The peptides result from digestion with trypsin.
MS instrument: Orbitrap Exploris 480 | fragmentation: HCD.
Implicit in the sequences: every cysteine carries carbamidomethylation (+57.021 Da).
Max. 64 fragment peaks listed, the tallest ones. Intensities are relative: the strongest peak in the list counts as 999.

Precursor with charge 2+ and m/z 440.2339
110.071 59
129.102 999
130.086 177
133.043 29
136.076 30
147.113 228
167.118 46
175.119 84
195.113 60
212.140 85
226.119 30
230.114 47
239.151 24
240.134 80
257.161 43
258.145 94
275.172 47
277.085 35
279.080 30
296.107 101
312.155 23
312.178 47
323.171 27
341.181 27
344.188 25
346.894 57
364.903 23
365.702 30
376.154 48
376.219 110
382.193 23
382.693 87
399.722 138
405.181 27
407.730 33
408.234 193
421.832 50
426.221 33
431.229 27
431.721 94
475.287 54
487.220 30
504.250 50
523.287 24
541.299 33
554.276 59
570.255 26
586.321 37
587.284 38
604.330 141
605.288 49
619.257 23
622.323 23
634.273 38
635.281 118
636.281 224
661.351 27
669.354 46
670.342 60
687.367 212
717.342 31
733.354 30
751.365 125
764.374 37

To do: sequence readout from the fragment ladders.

Precursor neutral mass is 878.453 Da (m/z 440.2339, charge state 2+).

y series read C-terminus first; origin at water plus a proton (19.018):
y1 147.113: +128.095 = K
y2 275.172: +128.059 = Q
y3 376.219: +101.047 = T
y4 475.287: +99.068 = V
y5 604.330: +129.043 = E
y6 751.365: +147.035 = M(+15.99)
Last y ion to MH+: 128.10 = K

b series, read from the N-terminus, starting from a proton (1.007):
b ion 405.181: +404.174 = residues left unassigned
b ion 504.250: +99.069 = V
b ion 733.354: +229.104 = a gap, perhaps Q + T
Last b ion to MH+ minus water: 128.10 = K

The matched peptide reads KM[Oxidation]EVTQK and has a calculated mass of 878.453 Da.

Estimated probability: 99%
Ions assigned: 129.102 [y1-H2O] | 147.113 [y1] | 687.367 [y6-CH4SO] | 408.234 [prec-CH4SO++] | 130.086 [y1-NH3] | 604.330 [y5] | 751.365 [y6] | 376.219 [y3] | 258.145 [y2-NH3] | 431.721 [prec-NH3++] | 212.140 [b2-CH4SO] | 475.287 [y4] | 504.250 [b4] | 376.154 [internal M[Oxidation]EV] | 275.172 [y2] | 669.354 [b6-CH4SO] | 257.161 [y2-H2O] | 587.284 [b5-H2O] | 586.321 [y5-H2O] | 541.299 [b5-CH4SO] | 733.354 [b6] | 487.220 [b4-NH3] | 431.229 [prec-H2O++] | 405.181 [b3] | 341.181 [b3-CH4SO]